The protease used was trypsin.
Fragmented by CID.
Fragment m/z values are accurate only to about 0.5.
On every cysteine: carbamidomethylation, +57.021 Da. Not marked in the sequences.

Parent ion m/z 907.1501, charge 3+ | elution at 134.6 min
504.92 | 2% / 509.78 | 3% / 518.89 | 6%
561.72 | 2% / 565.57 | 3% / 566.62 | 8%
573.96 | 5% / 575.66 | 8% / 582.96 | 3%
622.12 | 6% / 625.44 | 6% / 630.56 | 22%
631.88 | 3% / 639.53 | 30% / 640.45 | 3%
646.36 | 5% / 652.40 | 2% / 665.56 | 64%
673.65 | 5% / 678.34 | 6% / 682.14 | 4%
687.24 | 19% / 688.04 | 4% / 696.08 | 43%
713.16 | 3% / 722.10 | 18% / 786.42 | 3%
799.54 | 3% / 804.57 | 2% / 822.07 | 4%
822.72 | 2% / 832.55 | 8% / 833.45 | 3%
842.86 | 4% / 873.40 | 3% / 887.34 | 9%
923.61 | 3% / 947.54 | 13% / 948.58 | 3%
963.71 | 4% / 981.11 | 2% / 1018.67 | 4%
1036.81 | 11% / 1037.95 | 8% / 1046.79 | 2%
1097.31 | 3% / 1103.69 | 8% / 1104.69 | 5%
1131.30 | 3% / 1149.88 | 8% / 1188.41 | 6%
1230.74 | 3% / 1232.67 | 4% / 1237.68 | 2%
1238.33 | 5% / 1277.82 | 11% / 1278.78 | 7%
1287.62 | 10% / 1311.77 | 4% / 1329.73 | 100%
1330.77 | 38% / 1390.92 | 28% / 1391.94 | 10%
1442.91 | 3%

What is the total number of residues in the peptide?
Peptide length = 25 residues.

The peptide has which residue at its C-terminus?
K = lysine.

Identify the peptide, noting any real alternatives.
TNVIHSGLTLLQIPEGVDWDGEVVK, probability 0.99

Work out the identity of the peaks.
ion	m/z
b10²⁺	518.89
b5	565.57
b11-H2O²⁺	566.62
b11²⁺	575.66
b12-H2O²⁺	630.56
b12²⁺	639.53
y6	646.36
b6	652.40
y12²⁺	665.56
b13-H2O²⁺	687.24
b13²⁺	696.08
y13²⁺	722.10
b8-H2O	804.57
y7	832.55
y7+i	833.45
b17²⁺	887.34
b9	923.61
y8	947.54
y8+i	948.58
b10-H2O	1018.67
b10	1036.81
b10+i	1037.95
y10	1103.69
y10+i	1104.69
b11	1149.88
b22²⁺	1188.41
y11	1232.67
b12	1277.82
b12+i	1278.78
b24²⁺	1287.62
y12-H2O	1311.77
y12	1329.73
y12+i	1330.77
b13	1390.92
b13+i	1391.94
y13	1442.91

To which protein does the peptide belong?
Mannitol-specific phosphotransferase enzyme IIA component (mtlF, P0A0D7), residues 70 to 94.

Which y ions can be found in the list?
y6, y7, y8, y10, y11, y12 and y13.

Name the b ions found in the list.
b5, b6, b9, b10, b11, b12, b13, b17, b22 and b24.

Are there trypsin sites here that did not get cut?
Missed sites: 0.